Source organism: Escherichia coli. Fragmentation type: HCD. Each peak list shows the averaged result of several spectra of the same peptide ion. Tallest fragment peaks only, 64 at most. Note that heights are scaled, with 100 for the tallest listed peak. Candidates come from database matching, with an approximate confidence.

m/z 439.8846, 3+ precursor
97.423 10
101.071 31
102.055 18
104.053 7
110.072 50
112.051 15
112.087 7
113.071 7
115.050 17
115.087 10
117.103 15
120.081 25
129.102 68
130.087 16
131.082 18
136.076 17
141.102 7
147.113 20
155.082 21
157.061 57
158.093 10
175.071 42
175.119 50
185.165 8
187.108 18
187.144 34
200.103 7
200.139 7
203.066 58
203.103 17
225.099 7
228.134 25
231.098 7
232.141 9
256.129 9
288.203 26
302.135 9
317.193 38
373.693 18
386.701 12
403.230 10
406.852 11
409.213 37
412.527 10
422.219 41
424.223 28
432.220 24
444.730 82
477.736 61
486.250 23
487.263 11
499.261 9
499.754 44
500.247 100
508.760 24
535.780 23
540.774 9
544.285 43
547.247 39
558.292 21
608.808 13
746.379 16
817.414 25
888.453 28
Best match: SDVQAAK[Propionamide]DDAAR
Confidence: confident
Not ruled out: nothing close
Elemental formula: C52H88N18O22
Explained intensity: 47%
Bond coverage: 9 of 11
Protein: Major outer membrane lipoprotein Lpp (lpp, P69776)
Location: 53-64
Residues whose order the peaks leave open: S1-D2
Peaks accounted for: y1 175.119; y3 317.193; y4 432.220; y5 547.247; y6 746.379; y6^2+ 373.693; y7 817.414; y7^2+ 409.213; y8 888.453; y8^2+ 444.730; y9^2+ 508.760; y10^2+ 558.292; b2 203.066; b3 302.135; y1-NH3 158.093; y9-H2O^2+ 499.754; y9-NH3^2+ 500.247; a2 175.071; int. QA 200.103; int. VQ-CO 200.139; int. VQ 228.134; immonium Q 101.071; immonium R-NH3 112.087